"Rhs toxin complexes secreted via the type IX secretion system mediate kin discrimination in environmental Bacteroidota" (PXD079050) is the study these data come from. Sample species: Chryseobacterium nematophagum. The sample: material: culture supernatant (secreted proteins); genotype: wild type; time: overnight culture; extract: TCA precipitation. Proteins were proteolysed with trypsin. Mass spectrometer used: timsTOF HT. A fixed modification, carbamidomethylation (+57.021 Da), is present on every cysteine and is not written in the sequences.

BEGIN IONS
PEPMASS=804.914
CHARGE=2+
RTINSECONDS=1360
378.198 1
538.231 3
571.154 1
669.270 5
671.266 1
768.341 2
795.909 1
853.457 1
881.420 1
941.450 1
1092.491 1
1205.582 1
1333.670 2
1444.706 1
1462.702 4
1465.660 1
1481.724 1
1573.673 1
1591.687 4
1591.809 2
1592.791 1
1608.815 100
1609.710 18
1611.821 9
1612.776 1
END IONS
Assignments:
1092.491	b10
1205.582	b11 +I
1333.670	b12 +K
1462.702	b13 +E
538.231	b10-NH3²⁺
1444.706	b13-H2O
795.909	precursor-H2O²⁺
1608.815	precursor
Proposed sequence: RDSGGFTFSHIKEK, high, 90%
Formula: C71H109N21O22
Calculated monoisotopic mass: 1607.8056 Da
Backbone bonds with an ion: 4 of 13
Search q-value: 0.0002
Measured neutral mass: 1607.813 Da